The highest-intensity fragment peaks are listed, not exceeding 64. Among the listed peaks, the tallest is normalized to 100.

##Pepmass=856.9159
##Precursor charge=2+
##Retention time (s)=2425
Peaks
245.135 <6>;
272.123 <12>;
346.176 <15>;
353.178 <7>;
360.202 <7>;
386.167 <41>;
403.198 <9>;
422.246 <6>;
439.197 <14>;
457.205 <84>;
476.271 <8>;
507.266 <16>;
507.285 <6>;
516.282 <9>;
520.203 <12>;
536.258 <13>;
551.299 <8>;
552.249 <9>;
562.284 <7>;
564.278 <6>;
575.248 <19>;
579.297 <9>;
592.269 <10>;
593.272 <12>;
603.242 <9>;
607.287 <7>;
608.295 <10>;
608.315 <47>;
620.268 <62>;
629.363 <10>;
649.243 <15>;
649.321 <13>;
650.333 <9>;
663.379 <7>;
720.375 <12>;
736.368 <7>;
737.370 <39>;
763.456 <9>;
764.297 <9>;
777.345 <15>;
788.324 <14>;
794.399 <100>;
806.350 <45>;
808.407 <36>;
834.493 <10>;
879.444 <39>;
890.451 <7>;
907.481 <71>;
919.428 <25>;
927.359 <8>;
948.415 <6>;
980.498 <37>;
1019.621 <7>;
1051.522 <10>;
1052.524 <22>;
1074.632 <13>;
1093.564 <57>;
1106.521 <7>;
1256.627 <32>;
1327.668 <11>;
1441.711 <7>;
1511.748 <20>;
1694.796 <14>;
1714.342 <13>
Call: (cam)-VDNAYWLWTFQGR (likely, 70%) / VD(cam)NAYWLWTFQGR (unlikely, 5%)
Positional isomers that this scan does not fully resolve.
Measured neutral mass: 1711.817 Da
Assignments (top candidate): 272.123 b2, 360.202 y3, 386.167 b3, 439.197 b4-H2O, 457.205 b4, 507.266 y4, 603.242 b5-NH3, 608.315 y5, 620.268 b5, 788.324 b6-H2O, 794.399 y6, 806.350 b6, 890.451 y7-NH3, 907.481 y7, 919.428 b7, 1093.564 y8, 1256.627 y9, 1327.668 y10, 1441.711 y11

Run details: The sample was prepared from Mus musculus. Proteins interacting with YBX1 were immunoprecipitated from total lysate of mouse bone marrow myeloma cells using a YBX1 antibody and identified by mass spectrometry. Sample conditions: material: bone marrow myeloma cells; treatment: immunoprecipitation with anti-YBX1 antibody; extract: YBX1 immunoprecipitate, in-gel trypsin digest. Proteolysis was carried out with trypsin. For these measurements the instrument was Q Exactive HF and fragmentation was done by CID.